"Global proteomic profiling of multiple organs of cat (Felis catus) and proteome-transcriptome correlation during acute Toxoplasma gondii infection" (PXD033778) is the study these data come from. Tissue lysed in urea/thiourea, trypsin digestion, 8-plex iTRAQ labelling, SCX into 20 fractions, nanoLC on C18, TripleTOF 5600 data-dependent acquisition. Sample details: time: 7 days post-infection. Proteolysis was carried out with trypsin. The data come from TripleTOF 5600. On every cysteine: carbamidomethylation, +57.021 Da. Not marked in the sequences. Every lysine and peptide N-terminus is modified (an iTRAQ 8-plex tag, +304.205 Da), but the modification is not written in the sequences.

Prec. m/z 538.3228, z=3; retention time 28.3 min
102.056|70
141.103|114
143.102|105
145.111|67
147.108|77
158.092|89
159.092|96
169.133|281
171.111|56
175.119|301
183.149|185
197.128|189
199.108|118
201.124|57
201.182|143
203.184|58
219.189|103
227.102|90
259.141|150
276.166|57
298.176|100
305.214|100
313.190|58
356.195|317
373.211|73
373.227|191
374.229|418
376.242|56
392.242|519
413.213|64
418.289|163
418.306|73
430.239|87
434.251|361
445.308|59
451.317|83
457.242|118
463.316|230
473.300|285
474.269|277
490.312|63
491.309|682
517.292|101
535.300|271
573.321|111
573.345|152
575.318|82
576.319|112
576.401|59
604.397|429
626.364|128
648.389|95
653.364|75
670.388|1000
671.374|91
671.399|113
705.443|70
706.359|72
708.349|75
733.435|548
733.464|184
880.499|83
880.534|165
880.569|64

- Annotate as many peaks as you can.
  175.119 is y1 +R | 276.166 is y2 +T | 474.269 is y4 +TP | 573.345 is y5 +V | 670.388 is y6 +P | 880.534 is y8 +PL | 392.242 is b1 +S | 491.309 is b2 +V | 604.397 is b3 +I | 733.435 is b4 +E | 158.092 is y1-NH3 | 259.141 is y2-NH3 | 356.195 is y3-NH3 | 457.242 is y4-NH3 | 653.364 is y6-NH3 | 473.300 is b2-H2O | 463.316 is a2 | 576.401 is a3 | 705.443 is a4 | 169.133 is internal-PV-CO | 171.111 is internal-TP-CO | 197.128 is internal-PV | 199.108 is internal-TP | 201.124 is internal-VT | 227.102 is internal-EP | 298.176 is internal-PVT | 102.056 is imm E | 305.214 is whole tag

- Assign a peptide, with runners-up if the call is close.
  SVIEPLPVTPTR, almost certain

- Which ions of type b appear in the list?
  b1, b2, b3 and b4.

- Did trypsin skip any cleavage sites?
  No.

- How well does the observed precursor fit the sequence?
  With a calculated m/z of 538.3240, the error comes to -2.3 ppm.